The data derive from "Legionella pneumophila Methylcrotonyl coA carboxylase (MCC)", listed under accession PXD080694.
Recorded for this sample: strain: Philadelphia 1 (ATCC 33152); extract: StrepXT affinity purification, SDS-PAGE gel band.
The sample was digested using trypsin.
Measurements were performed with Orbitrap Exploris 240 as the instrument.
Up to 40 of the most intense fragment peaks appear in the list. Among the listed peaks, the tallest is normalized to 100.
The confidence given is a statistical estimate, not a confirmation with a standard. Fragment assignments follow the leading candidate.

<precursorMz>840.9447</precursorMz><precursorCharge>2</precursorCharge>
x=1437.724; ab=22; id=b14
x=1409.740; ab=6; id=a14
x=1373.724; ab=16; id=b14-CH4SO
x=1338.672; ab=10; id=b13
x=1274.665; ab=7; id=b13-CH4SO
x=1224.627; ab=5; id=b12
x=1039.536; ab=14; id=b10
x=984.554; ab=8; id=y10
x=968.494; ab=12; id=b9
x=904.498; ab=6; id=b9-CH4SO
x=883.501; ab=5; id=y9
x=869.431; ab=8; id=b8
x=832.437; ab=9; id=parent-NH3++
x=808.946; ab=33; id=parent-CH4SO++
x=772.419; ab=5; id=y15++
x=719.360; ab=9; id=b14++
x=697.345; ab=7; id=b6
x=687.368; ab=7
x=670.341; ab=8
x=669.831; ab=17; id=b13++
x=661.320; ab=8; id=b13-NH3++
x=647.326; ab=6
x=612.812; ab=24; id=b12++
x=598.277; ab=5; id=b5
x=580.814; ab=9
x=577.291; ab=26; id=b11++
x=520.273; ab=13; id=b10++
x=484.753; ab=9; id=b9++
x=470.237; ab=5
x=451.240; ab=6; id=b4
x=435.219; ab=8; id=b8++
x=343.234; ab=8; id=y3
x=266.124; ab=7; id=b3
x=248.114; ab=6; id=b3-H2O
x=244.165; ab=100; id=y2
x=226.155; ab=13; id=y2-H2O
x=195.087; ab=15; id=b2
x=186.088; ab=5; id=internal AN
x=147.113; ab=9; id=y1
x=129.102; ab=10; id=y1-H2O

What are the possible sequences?
  HGAK[Carbamidomethyl]M[Oxidation]VTAVANANVPK (prob. 90%)

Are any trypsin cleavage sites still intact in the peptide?
None were missed.

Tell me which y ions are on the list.
y1, y2, y3, y9, y10 and y15.

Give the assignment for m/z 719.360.
The ion b14++ accounts for m/z 719.360: the first 14 residues (HGAKMVTAVANANV), charge 2+.

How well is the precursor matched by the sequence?
The theoretical m/z is 840.9461, which gives an error of -1.7 ppm.